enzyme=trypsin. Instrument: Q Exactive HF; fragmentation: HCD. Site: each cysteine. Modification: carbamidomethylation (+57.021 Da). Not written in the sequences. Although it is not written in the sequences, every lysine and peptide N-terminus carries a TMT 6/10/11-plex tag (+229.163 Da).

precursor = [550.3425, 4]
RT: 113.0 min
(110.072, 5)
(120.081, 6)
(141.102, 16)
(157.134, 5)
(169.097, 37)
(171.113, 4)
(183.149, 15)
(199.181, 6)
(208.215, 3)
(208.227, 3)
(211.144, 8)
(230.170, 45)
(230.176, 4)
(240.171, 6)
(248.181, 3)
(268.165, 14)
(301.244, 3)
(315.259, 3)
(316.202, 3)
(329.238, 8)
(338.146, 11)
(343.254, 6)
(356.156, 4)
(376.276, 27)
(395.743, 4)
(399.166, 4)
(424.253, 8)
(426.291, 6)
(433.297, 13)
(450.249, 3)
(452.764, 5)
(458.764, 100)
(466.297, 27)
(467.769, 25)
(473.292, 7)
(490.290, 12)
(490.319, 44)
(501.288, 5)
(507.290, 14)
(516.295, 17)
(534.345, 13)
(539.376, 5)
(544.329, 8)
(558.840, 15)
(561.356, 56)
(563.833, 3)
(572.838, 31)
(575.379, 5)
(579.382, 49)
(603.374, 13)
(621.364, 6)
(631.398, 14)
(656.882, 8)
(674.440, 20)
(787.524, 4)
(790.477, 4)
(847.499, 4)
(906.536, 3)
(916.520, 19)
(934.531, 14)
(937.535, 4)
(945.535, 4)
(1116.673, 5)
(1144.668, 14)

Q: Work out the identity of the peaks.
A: y(1) +K at 376.276, y(2) +N at 490.319, y(3) +A at 561.356, y(4) +L at 674.440, y(5) +L at 787.524, b(1) +V at 329.238, b(2) +H at 466.297, b(3) +L at 579.382, b(5) +PN at 790.477, b(5)^2 at 395.743, b(6) +G at 847.499, b(6)^2 at 424.253, b(7) +S at 934.531, b(7)^2 at 467.769, b(8)^2 +P at 516.295, b(9) +I at 1144.668, b(9)^2 at 572.838, b(10)^2 +P at 621.364, b(11)^2 +A at 656.882, y(2)-NH3 at 473.292, y(3)-NH3 at 544.329, b(7)-H2O at 916.520, b(7)-H2O^2 at 458.764, b(8)-H2O^2 at 507.290, b(9)-H2O^2 at 563.833, a(1) at 301.244, a(7) at 906.536, a(9) at 1116.673, int. PA-CO at 141.102, int. PA at 169.097, int. AV at 171.113, int. LP-CO at 183.149, int. LP at 211.144, int. PAV at 268.165, int. PNGS at 356.156, imm(H) at 110.072, intact tag at 230.170

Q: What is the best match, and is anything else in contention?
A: VHLPNGSPIPAVLLANK [0.99]

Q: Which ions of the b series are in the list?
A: b1, b2, b3, b5, b6, b7, b8, b9, b10 and b11.

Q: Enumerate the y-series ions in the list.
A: y1, y2, y3, y4 and y5.

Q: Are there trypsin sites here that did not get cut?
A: None.

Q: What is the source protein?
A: Ras-related protein Rab-32 (RAB32, Q13637), residues 128 to 144.